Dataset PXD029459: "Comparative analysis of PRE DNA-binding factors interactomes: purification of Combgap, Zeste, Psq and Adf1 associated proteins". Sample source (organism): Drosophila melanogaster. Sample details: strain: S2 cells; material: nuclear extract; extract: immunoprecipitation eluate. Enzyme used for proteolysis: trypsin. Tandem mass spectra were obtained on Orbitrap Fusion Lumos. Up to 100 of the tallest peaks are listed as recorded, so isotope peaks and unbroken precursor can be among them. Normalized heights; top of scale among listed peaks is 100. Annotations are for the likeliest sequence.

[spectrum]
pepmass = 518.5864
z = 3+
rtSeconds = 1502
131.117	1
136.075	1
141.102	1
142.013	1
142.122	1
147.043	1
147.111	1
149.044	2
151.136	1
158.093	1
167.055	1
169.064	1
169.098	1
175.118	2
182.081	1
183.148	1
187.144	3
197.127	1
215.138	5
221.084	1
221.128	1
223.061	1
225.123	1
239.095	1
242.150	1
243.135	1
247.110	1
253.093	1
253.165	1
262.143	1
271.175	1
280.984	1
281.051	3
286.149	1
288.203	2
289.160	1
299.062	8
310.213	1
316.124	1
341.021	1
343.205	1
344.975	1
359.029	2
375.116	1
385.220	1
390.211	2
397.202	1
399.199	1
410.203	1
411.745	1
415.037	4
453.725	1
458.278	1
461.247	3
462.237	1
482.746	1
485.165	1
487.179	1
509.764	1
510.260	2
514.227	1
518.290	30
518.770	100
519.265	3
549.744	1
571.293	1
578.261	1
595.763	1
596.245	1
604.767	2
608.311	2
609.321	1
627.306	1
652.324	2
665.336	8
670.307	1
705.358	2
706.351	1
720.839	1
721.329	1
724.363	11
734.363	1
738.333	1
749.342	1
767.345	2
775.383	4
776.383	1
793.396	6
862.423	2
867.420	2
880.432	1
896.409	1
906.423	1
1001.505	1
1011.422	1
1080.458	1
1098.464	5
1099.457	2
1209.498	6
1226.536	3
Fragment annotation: 147.11 y1 +K; 262.14 y2 +D; 399.20 y3 +H; 514.23 y4 +D; 627.31 y5 +I; 724.36 y6 +P; 896.41 y8 +GD; 1011.42 y9 +D; 1098.46 y10 +S; 549.74 y10^2+; 1226.54 y11 +Q; 670.31 y12^2+ +I; 720.84 y13^2+ +T; 215.14 b2 +IT; 706.35 y6-18; 1080.46 y10-18; 1209.50 y11-17; 604.77 y11-18^2+; 197.13 b2-18; 310.21 b3-18; 187.14 a2; 375.12 internal SDGD; 578.26 internal PIDHD
Rank 1: ITIQSDGDPIDHDK
Chance of being right: 0.99
Share of listed intensity explained: 18% | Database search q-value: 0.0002 | Order not fixed by the main ion series: G7-D8
Further peaks fit a co-eluting peptide: IRDWYQR [z=2] - 175.12 y1; 385.22 b3; 652.32 y4; 734.36 b5; 767.35 y5; 862.42 b6